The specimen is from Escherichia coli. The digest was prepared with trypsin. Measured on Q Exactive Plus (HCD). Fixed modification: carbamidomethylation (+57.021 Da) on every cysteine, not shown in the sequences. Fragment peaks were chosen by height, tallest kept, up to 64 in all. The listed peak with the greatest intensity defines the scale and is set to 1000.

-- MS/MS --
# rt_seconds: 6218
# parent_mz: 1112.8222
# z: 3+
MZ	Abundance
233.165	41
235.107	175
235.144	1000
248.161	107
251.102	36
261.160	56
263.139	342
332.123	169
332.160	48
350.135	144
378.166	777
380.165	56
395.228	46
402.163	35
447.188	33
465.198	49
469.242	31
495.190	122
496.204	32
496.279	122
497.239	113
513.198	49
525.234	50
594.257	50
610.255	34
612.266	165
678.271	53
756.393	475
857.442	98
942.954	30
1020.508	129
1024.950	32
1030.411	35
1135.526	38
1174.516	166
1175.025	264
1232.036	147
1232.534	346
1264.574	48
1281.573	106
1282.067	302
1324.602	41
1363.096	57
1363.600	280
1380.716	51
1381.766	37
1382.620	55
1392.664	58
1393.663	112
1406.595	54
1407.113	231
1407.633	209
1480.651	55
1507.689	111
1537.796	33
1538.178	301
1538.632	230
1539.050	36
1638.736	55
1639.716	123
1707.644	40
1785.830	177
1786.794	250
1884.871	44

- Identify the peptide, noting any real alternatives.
  - YVDFSYVDGNEYVFMDKEDYTPYTFTK: 99%

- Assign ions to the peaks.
  * 235.107 = FS internal
* 235.144 = a2
* 248.161 = y2
* 251.102 = SY internal
* 263.139 = b2
* 332.123 = DFS-18 internal
* 350.135 = DFS internal
* 378.166 = b3
* 395.228 = y3
* 465.198 = SYVD internal
* 496.279 = y4
* 497.239 = a4
* 513.198 = DFSY internal
* 525.234 = b4
* 594.257 = b5-18
* 612.266 = b5
* 756.393 = y6
* 857.442 = y7
* 1020.508 = y8
* 1135.526 = y9
* 1174.516 = y19^2+
* 1175.025 = y19^2+ isotope
* 1232.036 = y20^2+
* 1232.534 = y20^2+ isotope
* 1264.574 = y10
* 1281.573 = y21^2+
* 1282.067 = y21^2+ isotope
* 1363.096 = y22^2+
* 1392.664 = y11
* 1507.689 = y12
* 1638.736 = y13
* 1884.871 = y15

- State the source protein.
  Elongation factor P-like protein (yeiP, P0A6P0), residues 71 to 97.